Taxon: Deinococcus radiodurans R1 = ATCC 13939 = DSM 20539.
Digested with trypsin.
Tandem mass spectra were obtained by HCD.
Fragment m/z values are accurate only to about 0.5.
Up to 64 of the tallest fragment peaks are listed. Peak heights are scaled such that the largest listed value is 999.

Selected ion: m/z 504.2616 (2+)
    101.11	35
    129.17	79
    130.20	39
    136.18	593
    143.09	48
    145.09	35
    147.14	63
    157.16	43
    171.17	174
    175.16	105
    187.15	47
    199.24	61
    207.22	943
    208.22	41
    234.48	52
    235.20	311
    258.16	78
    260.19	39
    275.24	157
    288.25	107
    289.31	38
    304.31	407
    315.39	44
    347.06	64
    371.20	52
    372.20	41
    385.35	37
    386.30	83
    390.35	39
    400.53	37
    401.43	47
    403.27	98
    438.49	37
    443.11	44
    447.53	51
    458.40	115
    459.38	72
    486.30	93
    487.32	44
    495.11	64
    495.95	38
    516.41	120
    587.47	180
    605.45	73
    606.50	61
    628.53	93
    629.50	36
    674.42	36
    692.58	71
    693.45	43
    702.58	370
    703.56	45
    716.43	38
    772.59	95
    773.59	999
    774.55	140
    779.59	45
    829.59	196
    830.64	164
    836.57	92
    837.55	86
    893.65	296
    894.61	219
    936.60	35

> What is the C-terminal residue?
K, lysine.

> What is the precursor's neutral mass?
Applying (m/z − 1.00728) × 2 yields 1006.509 Da.

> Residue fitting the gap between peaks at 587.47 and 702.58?
The observed gap, 115.11, agrees with the residue mass of aspartate (D), 115.03.

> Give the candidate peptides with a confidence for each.
* AYADALQGAK [secure]

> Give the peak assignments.
129.17  y1-H2O
136.18  imm. Y
147.14  y1
207.22  a2
235.20  b2
275.24  y3
288.25  b3-H2O
385.35  y4-H2O
386.30  y4-NH3
403.27  y4 or b4-H2O
516.41  y5
587.47  y6
605.45  b6
702.58  y7
703.56  y7 iso1
716.43  b7-NH3
772.59  b8-H2O
773.59  y8
774.55  y8 iso1
936.60  y9

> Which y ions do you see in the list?
y1, y3, y5, y6, y7, y8 and y9.

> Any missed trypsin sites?
No.